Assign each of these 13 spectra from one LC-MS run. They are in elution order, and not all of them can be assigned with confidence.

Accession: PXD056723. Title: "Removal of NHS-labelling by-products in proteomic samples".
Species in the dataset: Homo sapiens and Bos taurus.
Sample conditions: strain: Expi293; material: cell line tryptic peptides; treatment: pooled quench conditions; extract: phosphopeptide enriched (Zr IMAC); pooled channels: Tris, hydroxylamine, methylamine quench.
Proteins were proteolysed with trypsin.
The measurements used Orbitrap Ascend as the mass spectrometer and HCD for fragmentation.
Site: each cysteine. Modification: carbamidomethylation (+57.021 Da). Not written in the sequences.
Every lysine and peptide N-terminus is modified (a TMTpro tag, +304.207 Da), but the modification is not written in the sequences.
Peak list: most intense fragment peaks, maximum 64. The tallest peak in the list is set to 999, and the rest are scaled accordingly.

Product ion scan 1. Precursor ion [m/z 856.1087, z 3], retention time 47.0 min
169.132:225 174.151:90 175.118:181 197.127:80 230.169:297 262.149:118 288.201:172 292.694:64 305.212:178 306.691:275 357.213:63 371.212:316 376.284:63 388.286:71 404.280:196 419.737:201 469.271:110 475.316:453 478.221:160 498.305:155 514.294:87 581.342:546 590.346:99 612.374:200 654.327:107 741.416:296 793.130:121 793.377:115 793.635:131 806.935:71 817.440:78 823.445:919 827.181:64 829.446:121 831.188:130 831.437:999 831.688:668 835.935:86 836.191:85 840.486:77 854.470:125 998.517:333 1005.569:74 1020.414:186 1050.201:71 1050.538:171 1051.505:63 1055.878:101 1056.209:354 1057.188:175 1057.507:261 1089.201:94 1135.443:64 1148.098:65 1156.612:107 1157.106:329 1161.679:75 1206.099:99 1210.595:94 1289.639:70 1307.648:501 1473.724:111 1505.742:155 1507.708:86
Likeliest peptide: GNKSPS(ph)PPDGSPAATPEIR
Confidence in the match: 0.90
Modifications: phosphorylation on S6 | Theoretical neutral mass: 2565.3085 Da | Precursor mass error: -1.7 ppm | Residues whose order the peaks leave open: G1-S4, P5-S6, P8-D9, G10-S11, P12-T15, P16-E17
Peak assignments:
175.118 y1
288.201 y2
305.212 whole tag
498.305 b4^2+
514.294 y4
581.342 b6-H3PO4^2+
654.327 y13^2+
823.445 precursor-H3PO4^3+
854.470 y8
998.517 y10
1161.679 b6-H3PO4
1210.595 y12
1289.639 y13-H2O
1307.648 y13
1473.724 y15-H3PO4

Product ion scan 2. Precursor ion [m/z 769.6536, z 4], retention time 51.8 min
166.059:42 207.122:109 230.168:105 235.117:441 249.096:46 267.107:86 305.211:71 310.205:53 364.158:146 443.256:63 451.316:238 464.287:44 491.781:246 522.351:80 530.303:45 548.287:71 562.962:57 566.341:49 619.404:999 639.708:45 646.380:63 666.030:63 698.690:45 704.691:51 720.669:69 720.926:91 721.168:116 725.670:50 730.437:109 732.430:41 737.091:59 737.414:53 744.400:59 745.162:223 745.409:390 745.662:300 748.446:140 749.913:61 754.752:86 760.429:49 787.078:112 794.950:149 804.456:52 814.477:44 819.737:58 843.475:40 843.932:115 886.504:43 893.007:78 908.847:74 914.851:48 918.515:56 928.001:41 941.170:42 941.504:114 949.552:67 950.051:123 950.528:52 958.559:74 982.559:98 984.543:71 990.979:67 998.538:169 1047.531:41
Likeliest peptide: VRANS(ph)KSEGS(ph)PVLPHEPAK
Confidence in the match: 0.60
Other candidates: VRANSKS(ph)EGS(ph)PVLPHEPAK (confidence 0.30); VRANS(ph)KS(ph)EGSPVLPHEPAK (confidence 0.10)
The fragments leave the site open.
Peak assignments (top candidate):
207.122 internal-PH-CO
235.117 internal-PH
249.096 internal-HE-H2O
267.107 internal-HE
305.211 whole tag
310.205 y3^2+
364.158 internal-PHE
443.256 y5^2+
451.316 y1
491.781 y6^2+
522.351 y2
619.404 y3
646.380 y9^2+
698.690 b13^3+
730.437 y4-H2O
745.162 precursor-H3PO4^4+
745.409 precursor-H3PO4^4+ 13C
745.662 precursor-H3PO4^4+ 13C2
748.446 y4
814.477 b5-H3PO4
819.737 b16^3+
843.932 b10-H3PO4^2+
982.559 y6
990.979 b12^2+
998.538 b13-H3PO4^2+
1047.531 b13^2+

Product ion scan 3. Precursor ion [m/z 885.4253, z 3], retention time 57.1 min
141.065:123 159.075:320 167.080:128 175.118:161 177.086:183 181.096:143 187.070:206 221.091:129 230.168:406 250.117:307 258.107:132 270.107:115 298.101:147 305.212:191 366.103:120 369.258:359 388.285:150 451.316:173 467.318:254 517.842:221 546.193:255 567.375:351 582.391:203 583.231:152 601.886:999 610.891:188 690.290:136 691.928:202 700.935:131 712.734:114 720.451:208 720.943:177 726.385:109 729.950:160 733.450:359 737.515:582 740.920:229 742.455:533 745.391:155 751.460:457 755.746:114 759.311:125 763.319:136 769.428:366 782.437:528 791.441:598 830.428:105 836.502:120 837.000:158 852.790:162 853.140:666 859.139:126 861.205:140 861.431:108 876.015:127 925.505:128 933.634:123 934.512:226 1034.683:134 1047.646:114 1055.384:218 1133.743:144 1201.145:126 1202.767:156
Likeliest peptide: KPVTVS(ph)PTTPTS(ph)PTEGEAS
Confidence in the match: 0.85
Modifications: phosphorylation on S6 and phosphorylation on S12 | Theoretical neutral mass: 2653.2786 Da | Precursor mass error: -9.2 ppm | Residues whose order the peaks leave open: P2-V3, S6-T9, P10-S12, P13-E17, A18-S19
Peak assignments:
159.075 y2-H2O
177.086 y2
187.070 internal-EG
258.107 internal-GEA
305.212 whole tag
366.103 internal-S(ph)PT
369.258 b1^2+
467.318 b3^2+
517.842 b4^2+
567.375 b5^2+
601.886 b6-H3PO4^2+
690.290 y7
700.935 b8-H3PO4^2+
737.515 b1
740.920 b8-H2O^2+
751.460 b9-H3PO4^2+
759.311 y8-H3PO4
791.441 b9-H2O^2+
933.634 b3
1034.683 b4
1055.384 y10
1133.743 b5
1202.767 b6-H3PO4

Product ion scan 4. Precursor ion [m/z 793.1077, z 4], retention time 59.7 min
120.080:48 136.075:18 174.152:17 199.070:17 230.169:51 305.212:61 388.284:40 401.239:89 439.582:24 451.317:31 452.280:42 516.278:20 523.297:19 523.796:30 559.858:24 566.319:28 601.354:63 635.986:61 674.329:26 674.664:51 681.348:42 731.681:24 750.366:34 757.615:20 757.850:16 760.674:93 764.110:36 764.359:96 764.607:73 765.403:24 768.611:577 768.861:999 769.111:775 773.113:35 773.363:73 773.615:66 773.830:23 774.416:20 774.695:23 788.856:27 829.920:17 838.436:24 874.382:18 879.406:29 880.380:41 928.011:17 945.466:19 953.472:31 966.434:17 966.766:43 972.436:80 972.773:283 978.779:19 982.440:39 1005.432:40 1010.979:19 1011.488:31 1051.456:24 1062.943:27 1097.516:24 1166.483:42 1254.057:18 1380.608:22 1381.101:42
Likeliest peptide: FNDS(ph)EGDDTEETEDYRQFRK
Confidence in the match: 0.99
Modifications: phosphorylation on S4 | Theoretical neutral mass: 3168.4170 Da | Precursor mass error: -4.8 ppm | Residues whose order the peaks leave open: G6-D7, T9-E10, T12-E13, Y15-R19
Peak assignments:
120.080 immonium F
136.075 immonium Y
305.212 whole tag
401.239 y6^3+
439.582 y7^3+
451.317 y1
452.280 b1
516.278 y9^3+
566.319 b2
601.354 y6^2+
635.986 y12^3+
674.329 y13^3+
674.664 y13^3+ 13C
681.348 b3
731.681 y15^3+
750.366 b4-H3PO4
765.403 y9-NH3^2+
768.611 precursor-H3PO4^4+
768.861 precursor-H3PO4^4+ 13C
769.111 precursor-H3PO4^4+ 13C2
774.695 y16^3+
788.856 precursor-NH3^4+
829.920 y10-NH3^2+
838.436 y10^2+
879.406 b5-H3PO4
953.472 y12^2+
1010.979 y13^2+
1011.488 y13^2+ 13C
1051.456 b7-H3PO4
1166.483 b8-H3PO4

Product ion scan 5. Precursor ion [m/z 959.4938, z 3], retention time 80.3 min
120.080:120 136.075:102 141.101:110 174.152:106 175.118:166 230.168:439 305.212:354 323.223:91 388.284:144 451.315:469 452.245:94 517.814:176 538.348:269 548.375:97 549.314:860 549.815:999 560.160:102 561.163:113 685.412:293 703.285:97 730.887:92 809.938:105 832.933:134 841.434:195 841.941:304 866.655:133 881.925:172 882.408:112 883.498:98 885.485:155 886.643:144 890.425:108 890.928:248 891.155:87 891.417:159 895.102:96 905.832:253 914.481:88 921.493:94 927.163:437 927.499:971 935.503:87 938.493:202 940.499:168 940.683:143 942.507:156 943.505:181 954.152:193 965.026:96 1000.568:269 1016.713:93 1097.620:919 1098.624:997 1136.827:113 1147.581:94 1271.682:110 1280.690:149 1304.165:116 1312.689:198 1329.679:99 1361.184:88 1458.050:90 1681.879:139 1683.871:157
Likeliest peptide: M(ox)GSKS(ph)PGNTSQPPAFFSK
Confidence in the match: 0.65
Other candidates: M(ox)GS(ph)KSPGNTSQPPAFFSK (confidence 0.10); M(ox)GSKSPGNT(ph)SQPPAFFSK (confidence 0.05)
The fragments leave the site open.
Peak assignments (top candidate):
120.080 immonium F
305.212 whole tag
451.315 y1
452.245 b1
538.348 y2
549.314 y7^2+
549.815 y7^2+ 13C
685.412 y3
832.933 y13-NH3^2+
841.434 y13^2+
841.941 y13^2+ 13C
890.425 b11^2+
938.493 b13-H3PO4^2+
1000.568 y6
1097.620 y7
1098.624 y7 13C
1681.879 y13

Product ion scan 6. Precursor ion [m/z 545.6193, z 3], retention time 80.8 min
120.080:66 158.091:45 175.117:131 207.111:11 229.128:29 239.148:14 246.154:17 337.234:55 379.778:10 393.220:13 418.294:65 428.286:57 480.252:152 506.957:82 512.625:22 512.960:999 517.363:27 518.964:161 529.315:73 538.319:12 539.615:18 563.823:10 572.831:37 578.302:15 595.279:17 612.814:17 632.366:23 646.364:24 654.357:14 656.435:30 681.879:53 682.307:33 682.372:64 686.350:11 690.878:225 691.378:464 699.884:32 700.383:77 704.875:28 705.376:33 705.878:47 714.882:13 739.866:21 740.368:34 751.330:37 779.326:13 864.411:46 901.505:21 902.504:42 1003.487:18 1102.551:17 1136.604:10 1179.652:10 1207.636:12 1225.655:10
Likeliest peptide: LVRLS(ph)SDSFAR
Confidence in the match: 0.99
Modifications: phosphorylation on S5 | Theoretical neutral mass: 1633.8514 Da | Precursor mass error: -9.3 ppm | Residues whose order the peaks leave open: L4-S5
Peak assignments:
120.080 immonium F
158.091 y1-NH3
175.117 y1
229.128 y2-NH3
246.154 y2
337.234 b3^2+
393.220 y3
418.294 b1
428.286 b5-H3PO4^2+
480.252 y4
512.960 precursor-H3PO4^3+
517.363 b2
529.315 b7-H3PO4^2+
539.615 precursor-H2O^3+
572.831 b8-H3PO4^2+
578.302 b7^2+
595.279 y5
612.814 b8-H2O^2+
646.364 b9-H3PO4^2+
656.435 b3-NH3
681.879 b10-H3PO4^2+
682.307 y6
686.350 b9-H2O^2+
751.330 y7-H3PO4
864.411 y8-H3PO4

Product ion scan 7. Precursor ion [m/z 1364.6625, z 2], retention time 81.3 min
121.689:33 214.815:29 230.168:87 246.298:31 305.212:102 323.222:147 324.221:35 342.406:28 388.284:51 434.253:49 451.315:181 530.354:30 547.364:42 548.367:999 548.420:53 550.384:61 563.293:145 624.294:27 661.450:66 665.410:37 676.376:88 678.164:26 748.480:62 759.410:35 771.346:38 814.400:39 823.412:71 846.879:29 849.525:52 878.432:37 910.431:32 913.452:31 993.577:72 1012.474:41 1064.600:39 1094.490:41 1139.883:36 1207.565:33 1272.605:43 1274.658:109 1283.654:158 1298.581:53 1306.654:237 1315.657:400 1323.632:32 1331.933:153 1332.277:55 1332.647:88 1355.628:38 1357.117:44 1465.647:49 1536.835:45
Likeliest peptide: EELM(ox)SS(ph)DLEETAGSTSIPK
Confidence in the match: 0.75
Other candidates: EELM(ox)S(ph)SDLEETAGSTSIPK (confidence 0.15)
The fragments leave the site open.
Peak assignments (top candidate):
305.212 whole tag
434.253 b1
451.315 y1
530.354 y2-H2O
548.367 y2
563.293 b2
661.450 y3
676.376 b3
748.480 y4
759.410 b4-CH4SO
823.412 b4
849.525 y5
993.577 y7
1094.490 b7-H3PO4
1207.565 b8-H3PO4
1315.657 precursor-H3PO4^2+
1332.647 precursor-CH4SO^2+
1355.628 precursor-H2O^2+
1465.647 b10-H3PO4
1536.835 y12

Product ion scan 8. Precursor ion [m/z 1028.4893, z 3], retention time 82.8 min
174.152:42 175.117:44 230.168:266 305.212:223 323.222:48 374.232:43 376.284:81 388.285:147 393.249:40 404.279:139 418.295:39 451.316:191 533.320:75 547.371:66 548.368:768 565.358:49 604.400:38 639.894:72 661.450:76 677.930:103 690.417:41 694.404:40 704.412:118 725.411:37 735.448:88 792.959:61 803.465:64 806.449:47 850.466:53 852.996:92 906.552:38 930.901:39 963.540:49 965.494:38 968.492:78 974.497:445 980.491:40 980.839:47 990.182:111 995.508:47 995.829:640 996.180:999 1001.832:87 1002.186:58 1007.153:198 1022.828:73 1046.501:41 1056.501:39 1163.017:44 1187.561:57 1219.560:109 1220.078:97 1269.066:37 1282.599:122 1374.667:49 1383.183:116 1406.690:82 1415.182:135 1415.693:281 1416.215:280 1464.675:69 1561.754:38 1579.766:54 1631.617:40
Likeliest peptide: VEM(ox)YS(ph)GSDDDDDFNKLPK
Confidence in the match: 0.60
Other candidates: VEM(ox)YSGS(ph)DDDDDFNKLPK (confidence 0.35)
The fragments leave the site open.
Peak assignments (top candidate):
305.212 whole tag
376.284 a1
404.279 b1
451.316 y1
533.320 b2
548.368 y2
604.400 y5^2+
661.450 y3
677.930 y6^2+
735.448 y7^2+
792.959 y8^2+
850.466 y9^2+
965.494 y11^2+
995.829 precursor-H3PO4^3+
1007.153 precursor-CH4SO^3+
1163.017 b15-H3PO4^2+
1219.560 b16-H3PO4^2+
1631.617 b12-H3PO4

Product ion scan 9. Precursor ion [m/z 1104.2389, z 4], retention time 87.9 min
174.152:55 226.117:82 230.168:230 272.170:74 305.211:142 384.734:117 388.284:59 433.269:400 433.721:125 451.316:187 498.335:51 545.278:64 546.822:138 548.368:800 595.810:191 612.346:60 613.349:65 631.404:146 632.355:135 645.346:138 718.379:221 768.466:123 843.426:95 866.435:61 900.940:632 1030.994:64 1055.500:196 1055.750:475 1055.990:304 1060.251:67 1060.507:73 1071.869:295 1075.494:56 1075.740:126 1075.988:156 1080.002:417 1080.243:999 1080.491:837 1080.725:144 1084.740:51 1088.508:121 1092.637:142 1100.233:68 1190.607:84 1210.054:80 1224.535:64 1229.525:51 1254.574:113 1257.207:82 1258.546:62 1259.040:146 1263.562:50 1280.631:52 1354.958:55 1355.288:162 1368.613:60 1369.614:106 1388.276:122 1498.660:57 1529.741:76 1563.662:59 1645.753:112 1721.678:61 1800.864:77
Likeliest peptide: QPDAKDGDSYDPYDFS(ph)DTEEEMPQVHT(ph)PK
Confidence in the match: 0.65
Other candidates: QPDAKDGDSYDPYDFSDT(ph)EEEMPQVHT(ph)PK (confidence 0.35)
The fragments leave the site open.
Peak assignments (top candidate):
226.117 internal-PQ
305.211 whole tag
384.734 y4-H3PO4^2+
433.269 b1
433.721 y4^2+
451.316 y1
546.822 y7-H3PO4^2+
548.368 y2
595.810 y7^2+
612.346 y8-H3PO4^2+
631.404 y3-H3PO4
632.355 b6^2+
645.346 b3
718.379 b8^2+
768.466 y4-H3PO4
843.426 b10^2+
866.435 y4
900.940 b11^2+
1030.994 b13^2+
1080.002 b14-NH3^2+
1088.508 b14^2+
1092.637 y7-H3PO4
1190.607 y7
1257.207 y26^3+
1258.546 y18-H3PO4^2+
1259.040 y18-H3PO4^2+ 13C
1563.662 b22-H3PO4^2+
1800.864 b11

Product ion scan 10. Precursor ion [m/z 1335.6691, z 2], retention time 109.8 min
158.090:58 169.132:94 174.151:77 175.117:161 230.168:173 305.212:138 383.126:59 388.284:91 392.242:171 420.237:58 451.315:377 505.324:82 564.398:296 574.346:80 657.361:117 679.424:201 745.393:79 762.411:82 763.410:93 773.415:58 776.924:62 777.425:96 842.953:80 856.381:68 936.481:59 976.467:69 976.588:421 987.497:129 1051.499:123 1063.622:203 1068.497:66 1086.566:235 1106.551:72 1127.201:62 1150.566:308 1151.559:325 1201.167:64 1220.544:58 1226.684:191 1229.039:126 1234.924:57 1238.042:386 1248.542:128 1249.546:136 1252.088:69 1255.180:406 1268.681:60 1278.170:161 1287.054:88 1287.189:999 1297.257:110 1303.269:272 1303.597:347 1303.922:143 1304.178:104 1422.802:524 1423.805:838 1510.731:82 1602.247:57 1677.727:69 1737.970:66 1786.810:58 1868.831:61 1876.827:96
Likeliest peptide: SLS(ph)M(ox)DSQVPVYSPSIDLK
Confidence in the match: 0.80
Other candidates: SLSM(ox)DS(ph)QVPVYSPSIDLK (confidence 0.15)
The fragments leave the site open.
Peak assignments (top candidate):
305.212 whole tag
392.242 b1
451.315 y1
505.324 b2
564.398 y2
574.346 b3-H3PO4
679.424 y3
976.588 y6
1051.499 b7-H3PO4
1063.622 y7
1150.566 b8-H3PO4
1151.559 b8-H3PO4 13C
1220.544 a8
1226.684 y8
1248.542 b8
1249.546 b8 13C
1422.802 y10
1423.805 y10 13C
1677.727 b12-NH3

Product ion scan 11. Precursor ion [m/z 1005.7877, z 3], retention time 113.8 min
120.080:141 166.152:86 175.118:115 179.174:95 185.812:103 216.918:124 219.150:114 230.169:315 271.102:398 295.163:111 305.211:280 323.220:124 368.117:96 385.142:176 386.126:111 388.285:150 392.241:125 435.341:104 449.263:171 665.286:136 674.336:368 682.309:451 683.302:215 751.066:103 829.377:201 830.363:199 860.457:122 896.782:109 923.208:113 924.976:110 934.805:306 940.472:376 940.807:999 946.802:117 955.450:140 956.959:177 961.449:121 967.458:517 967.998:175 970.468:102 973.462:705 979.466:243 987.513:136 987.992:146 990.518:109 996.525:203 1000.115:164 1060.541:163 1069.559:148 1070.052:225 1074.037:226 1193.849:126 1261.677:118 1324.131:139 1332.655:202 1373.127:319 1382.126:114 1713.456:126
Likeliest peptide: SGSS(ph)S(ph)PDSEITELKFPSINHD
Confidence in the match: 0.30
Other candidates: SGSSS(ph)PDS(ph)EITELKFPSINHD (confidence 0.20); SGS(ph)SS(ph)PDSEITELKFPSINHD (confidence 0.15); SGS(ph)S(ph)SPDSEITELKFPSINHD (confidence 0.05)
The fragments leave the site open.
Peak assignments (top candidate):
120.080 immonium F
271.102 y2
305.211 whole tag
368.117 y3-NH3
385.142 y3
392.241 b1
449.263 b2
665.286 y6-NH3
682.309 y6
829.377 y7
1000.115 precursor-NH3^3+
1261.677 y8
1324.131 b19-H3PO4^2+
1373.127 b19^2+

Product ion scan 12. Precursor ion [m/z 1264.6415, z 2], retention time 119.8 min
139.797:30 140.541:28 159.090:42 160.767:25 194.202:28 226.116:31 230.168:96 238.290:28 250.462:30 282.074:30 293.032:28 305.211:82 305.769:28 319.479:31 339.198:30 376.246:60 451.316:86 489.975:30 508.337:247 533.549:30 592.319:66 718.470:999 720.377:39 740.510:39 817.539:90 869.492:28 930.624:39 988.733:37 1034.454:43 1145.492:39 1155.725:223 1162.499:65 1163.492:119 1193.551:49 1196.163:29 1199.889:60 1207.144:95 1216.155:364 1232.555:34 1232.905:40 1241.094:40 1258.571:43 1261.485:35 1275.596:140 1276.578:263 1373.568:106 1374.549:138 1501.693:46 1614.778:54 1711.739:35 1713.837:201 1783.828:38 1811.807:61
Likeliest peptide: ATNES(ph)EDEIPQLVPIGK
Confidence in the match: 0.99
Modifications: phosphorylation on S5 | Theoretical neutral mass: 2527.3068 Da | Precursor mass error: -15.2 ppm | Residues whose order the peaks leave open: T2-E4, S5-I9, P10-Q11, P14-I15
Peak assignments:
226.116 internal-PQ
305.211 whole tag
339.198 internal-IPQ
376.246 b1
451.316 y1
508.337 y2
718.470 y4
720.377 b4
817.539 y5
930.624 y6
1155.725 y8
1162.499 b8-H3PO4
1275.596 b9-H3PO4
1373.568 b9

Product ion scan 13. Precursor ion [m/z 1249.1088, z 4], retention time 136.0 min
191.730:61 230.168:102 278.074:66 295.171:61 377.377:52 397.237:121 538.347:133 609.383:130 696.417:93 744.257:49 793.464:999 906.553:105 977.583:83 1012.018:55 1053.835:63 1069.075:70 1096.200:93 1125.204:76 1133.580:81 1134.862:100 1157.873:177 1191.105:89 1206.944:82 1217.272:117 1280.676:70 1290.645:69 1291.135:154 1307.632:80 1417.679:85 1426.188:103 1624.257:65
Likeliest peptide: FHINWEDNTEKLEDAESS(ph)NPNLQSLLSTDALPSASK
Confidence in the match: 0.25
Other candidates: FHINWEDNTEKLEDAESSNPNLQS(ph)LLSTDALPSASK (confidence 0.25); FHINWEDNTEKLEDAES(ph)SNPNLQSLLSTDALPSASK (confidence 0.25); FHINWEDNTEKLEDAESSNPNLQSLLS(ph)TDALPSASK (confidence 0.10)
The fragments leave the site open.
Peak assignments (top candidate):
295.171 b2^2+
397.237 y5^2+
538.347 y2
609.383 y3
696.417 y4
793.464 y5
906.553 y6
977.583 y7
1012.018 b11^2+
1053.835 b21^3+
1280.676 y10
1290.645 b16^2+
1307.632 y22^2+